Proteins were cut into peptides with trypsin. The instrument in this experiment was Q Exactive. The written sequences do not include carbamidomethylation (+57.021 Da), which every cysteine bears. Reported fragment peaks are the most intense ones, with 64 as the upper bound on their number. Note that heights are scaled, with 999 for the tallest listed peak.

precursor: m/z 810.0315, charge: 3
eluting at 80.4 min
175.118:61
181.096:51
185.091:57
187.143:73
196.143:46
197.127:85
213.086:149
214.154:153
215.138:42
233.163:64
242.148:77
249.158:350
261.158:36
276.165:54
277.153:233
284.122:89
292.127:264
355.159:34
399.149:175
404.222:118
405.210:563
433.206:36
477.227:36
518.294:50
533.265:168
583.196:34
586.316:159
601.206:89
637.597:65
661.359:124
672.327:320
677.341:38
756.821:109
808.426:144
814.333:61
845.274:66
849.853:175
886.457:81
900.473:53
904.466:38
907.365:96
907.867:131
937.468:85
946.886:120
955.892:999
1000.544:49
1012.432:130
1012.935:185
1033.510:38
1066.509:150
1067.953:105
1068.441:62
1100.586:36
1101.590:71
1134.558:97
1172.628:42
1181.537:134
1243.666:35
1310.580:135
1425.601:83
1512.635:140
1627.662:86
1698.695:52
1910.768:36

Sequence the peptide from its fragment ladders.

The precursor, m/z 810.0315 with charge state 3+, has neutral mass 2427.073 Da.

y series (read from the C-terminus; start 19.018, water plus a proton):
y1 175.118: +156.100 = R
y2 276.165: +101.047 = T
y3 404.222: +128.057 = Q
y4 533.265: +129.043 = E
y5 661.359: +128.094 = K
y6 808.426: +147.067 = F
y7 937.468: +129.042 = E
y8 1066.509: +129.041 = E
y9 1181.537: +115.028 = D
y10 1310.580: +129.043 = E
y11 1425.601: +115.021 = D
y12 1512.635: +87.034 = S
y13 1627.662: +115.027 = D
y14 1698.695: +71.033 = A
y16 1910.768: +212.073 = tentatively D + P, order unknown
MH+ - last y ion: 517.31 = unidentified residues

b series read N-terminus first; origin at a proton (1.007):
b2 277.153: +276.146 = tentatively L/I + Y, order unknown
b3 405.210: +128.057 = Q
b4 518.294: +113.084 = L/I

Combined: (276.146 Da)QL(212.073 Da)ADSDEDEEFKEQTR. These steps give only the mass of each gap. Leu and Ile weigh the same, so both are written L.

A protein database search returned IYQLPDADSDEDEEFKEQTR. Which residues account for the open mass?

- IY: calculated 276.147, observed 276.146
- PD: calculated 212.080, observed 212.073
Calculated mass 2427.071 Da; observed 2427.073 Da.

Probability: 0.99
Ions assigned: y1 at 175.118, int(PD-CO) at 185.091, int(PD) at 213.086, int(QL-CO) at 214.154, int(QL) at 242.148, a2 at 249.158, y2 at 276.165, b2 at 277.153, int(PDA) at 284.122, int(YQ) at 292.127, int(PDAD) at 399.149, y3 at 404.222, b3 at 405.210, b4 at 518.294, y4 at 533.265, int(PDADSD) at 601.206, y5 at 661.359, y12^2 at 756.821, y6 at 808.426, y13^2 at 814.333, y14^2 at 849.853, y15^2 at 907.365, y15^2+i at 907.867, y7 at 937.468, y16-H2O^2 at 946.886, y16^2 at 955.892, y17^2 at 1012.432, b17^2 at 1012.935, y8 at 1066.509, b18-H2O^2 at 1067.953, b18-NH3^2 at 1068.441, y9 at 1181.537, y10 at 1310.580, y11 at 1425.601, y12 at 1512.635, y13 at 1627.662, y14 at 1698.695, y16 at 1910.768